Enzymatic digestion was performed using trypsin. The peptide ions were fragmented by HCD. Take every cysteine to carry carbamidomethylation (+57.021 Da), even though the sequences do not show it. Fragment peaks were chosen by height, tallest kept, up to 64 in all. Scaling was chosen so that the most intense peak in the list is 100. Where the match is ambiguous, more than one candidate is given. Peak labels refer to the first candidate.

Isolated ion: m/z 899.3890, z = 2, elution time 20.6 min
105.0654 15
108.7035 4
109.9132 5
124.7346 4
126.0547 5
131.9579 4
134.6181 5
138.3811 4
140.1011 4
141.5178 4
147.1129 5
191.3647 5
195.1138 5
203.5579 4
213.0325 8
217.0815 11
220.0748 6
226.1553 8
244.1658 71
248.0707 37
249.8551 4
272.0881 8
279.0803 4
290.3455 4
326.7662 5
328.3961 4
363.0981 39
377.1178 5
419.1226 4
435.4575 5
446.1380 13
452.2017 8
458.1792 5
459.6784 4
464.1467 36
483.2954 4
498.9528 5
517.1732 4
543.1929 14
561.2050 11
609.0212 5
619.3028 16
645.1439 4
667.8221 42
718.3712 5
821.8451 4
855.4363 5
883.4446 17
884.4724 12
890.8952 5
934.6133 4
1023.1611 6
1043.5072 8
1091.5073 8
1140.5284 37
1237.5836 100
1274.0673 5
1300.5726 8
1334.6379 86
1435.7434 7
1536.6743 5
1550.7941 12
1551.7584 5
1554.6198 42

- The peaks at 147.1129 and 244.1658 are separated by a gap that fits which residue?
  Between the peaks lies a gap of 97.0529, matching proline (P), for which the residue mass is 97.0528.

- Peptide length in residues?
  Number of residues: 15.

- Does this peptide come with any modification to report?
  None to report.

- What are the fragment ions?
  147.1129 y1 +K, 244.1658 y2 +P, 883.4446 y7, 1140.5284 y9 +PC, 1237.5836 y10 +P, 619.3028 y10^2, 1334.6379 y11 +P, 667.8221 y11^2, 248.0707 b2 +SC, 363.0981 b3 +D, 464.1467 b4 +T, 561.2050 b5 +P, 1554.6198 b13, 226.1553 y2-H2O, 446.1380 b4-H2O, 543.1929 b5-H2O, 220.0748 a2, 195.1138 internal PP, 217.0815 internal DT

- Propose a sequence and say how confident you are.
  SCDTPPPCPRCPEPK
Probability correct: 99%
Runners-up: none close